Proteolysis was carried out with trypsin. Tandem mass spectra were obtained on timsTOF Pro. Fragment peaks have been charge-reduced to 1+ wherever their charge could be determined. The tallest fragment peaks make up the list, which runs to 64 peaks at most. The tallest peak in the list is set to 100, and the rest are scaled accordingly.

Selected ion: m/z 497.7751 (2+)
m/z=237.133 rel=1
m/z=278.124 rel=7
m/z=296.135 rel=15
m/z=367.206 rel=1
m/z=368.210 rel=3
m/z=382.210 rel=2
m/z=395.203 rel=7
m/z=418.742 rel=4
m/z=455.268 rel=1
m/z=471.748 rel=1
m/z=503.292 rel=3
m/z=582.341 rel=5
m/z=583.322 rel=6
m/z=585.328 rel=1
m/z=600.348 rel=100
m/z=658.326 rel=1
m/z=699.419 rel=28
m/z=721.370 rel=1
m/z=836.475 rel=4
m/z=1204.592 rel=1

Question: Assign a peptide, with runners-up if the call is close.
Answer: {"SAHVPSLQR": 0.99}

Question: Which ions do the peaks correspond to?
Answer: 237.133 = internal HV, 278.124 = b3-H2O, 296.135 = b3, 395.203 = b4, 418.742 = y7(2+), 503.292 = y4, 582.341 = y5-H2O, 583.322 = y5-NH3, 600.348 = y5, 699.419 = y6, 836.475 = y7

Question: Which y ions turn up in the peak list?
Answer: y4, y5, y6 and y7.

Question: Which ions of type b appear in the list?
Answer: b3 and b4.

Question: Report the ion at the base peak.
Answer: The signal at m/z 600.348 corresponds to y5, namely the last 5 residues (PSLQR), charge 1+.